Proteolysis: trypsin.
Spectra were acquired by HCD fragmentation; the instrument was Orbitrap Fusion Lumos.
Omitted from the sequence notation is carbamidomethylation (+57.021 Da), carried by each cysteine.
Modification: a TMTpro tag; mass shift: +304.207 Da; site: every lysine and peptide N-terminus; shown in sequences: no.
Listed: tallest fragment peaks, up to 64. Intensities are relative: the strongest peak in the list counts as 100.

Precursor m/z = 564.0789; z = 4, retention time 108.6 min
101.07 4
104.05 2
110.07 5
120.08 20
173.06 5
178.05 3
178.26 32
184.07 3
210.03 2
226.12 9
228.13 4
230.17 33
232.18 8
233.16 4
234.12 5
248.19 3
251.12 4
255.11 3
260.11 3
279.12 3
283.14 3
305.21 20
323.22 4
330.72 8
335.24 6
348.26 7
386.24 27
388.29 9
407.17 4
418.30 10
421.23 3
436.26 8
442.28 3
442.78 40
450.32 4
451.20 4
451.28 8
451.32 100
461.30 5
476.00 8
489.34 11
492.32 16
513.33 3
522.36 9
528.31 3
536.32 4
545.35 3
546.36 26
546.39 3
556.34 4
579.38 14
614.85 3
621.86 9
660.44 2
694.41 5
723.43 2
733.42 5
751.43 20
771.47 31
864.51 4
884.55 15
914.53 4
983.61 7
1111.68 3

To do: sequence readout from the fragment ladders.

Given a precursor m/z of 564.0789 and a charge of 4+, the neutral mass equals 2252.286 Da.

Reading the y ions from the C-terminus, with water plus a proton (19.018) as the start:
y1 451.32: +432.30 = K(+304.21)
y2 522.36: +71.04 = A
y3 579.38: +57.02 = G
y4 694.41: +115.03 = D
y5 751.43: +57.02 = G
y6 864.51: +113.08 = L/I
Step from the final y ion to the whole peptide (MH+): 1388.78 = unidentified residues

With a proton (1.007) as the starting point, the b ladder from the N-terminus reads:
b1 418.30: +417.29 = L/I with the terminal +304.21
b2 489.34: +71.04 = A
b3 546.36: +57.02 = G
b5 771.47: +225.11 = possibly P + Q (order not shown)
b6 884.55: +113.08 = L/I
b7 983.61: +99.06 = V
b8 1111.68: +128.07 = Q

From b 1111.68, y 864.51 and the neutral mass: 278.11 = possibly F + M (order not shown)

The steps fix LAG<225.11>LVQ<278.11>LGDGAK, where a mass stands for residues that they leave open. Leu and Ile weigh the same, so both are written L.

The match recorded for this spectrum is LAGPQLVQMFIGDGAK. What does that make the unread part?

The gap of 225.11 is PQ, calculated 225.111.
The gap of 278.11 is MF, calculated 278.109.
The peptide's calculated mass is 2252.285 Da.

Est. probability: 99%
Fragment assignments:
451.32  y1
522.36  y2
579.38  y3
694.41  y4
751.43  y5
864.51  y6
418.30  b1
489.34  b2
546.36  b3
771.47  b5
884.55  b6
983.61  b7
1111.68  b8
733.42  y5-H2O
173.06  int(GD)
226.12  int(PQ)
228.13  int(VQ)
251.12  int(MF-CO)
260.11  int(QM)
279.12  int(MF)
283.14  int(GPQ)
407.17  int(QMF)
101.07  imm. Q
104.05  imm. M
120.08  imm. F
305.21  tag ion